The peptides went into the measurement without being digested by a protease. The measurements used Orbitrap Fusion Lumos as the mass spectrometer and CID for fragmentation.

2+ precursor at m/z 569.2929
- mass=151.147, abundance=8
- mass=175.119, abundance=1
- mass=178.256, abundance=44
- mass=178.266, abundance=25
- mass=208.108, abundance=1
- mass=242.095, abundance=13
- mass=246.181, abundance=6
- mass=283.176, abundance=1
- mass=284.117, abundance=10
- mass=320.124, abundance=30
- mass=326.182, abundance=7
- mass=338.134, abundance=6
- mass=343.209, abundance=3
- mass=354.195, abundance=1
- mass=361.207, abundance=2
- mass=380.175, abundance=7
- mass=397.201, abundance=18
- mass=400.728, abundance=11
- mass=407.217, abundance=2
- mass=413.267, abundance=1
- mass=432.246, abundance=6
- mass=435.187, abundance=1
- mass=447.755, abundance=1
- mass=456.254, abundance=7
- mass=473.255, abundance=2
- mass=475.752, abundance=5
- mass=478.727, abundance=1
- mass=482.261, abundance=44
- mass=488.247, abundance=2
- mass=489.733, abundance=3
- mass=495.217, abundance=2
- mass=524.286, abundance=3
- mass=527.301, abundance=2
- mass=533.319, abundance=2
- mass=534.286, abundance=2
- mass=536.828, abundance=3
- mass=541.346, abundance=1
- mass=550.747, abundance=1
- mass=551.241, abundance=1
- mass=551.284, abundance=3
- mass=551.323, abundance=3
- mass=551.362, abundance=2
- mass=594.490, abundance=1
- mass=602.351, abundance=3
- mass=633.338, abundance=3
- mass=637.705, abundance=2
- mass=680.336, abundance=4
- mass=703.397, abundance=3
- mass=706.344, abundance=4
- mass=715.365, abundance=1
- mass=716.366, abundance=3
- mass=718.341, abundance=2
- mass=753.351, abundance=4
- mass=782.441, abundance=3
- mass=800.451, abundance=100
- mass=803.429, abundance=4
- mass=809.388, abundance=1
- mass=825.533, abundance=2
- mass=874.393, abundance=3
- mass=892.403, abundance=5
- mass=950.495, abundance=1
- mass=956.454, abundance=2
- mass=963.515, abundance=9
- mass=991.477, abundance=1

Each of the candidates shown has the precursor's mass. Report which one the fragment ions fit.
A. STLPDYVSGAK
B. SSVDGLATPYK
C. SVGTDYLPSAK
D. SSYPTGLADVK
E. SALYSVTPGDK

Answer: D
b and y ions matched: 1 for A, 3 for B, 2 for C, 14 for D and 1 for E.

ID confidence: 99%
Assignments:
y8	800.451
y9++	482.261
b3-H2O	320.124
y8++	400.728
y9	963.515
b3	338.134
y4	432.246
y2	246.181
b9	892.403
b7	706.344
y7	703.397
y8-H2O	782.441
y6	602.351
b9-H2O	874.393
y9-H2O++	473.255
y3	361.207
b10	991.477
b4	435.187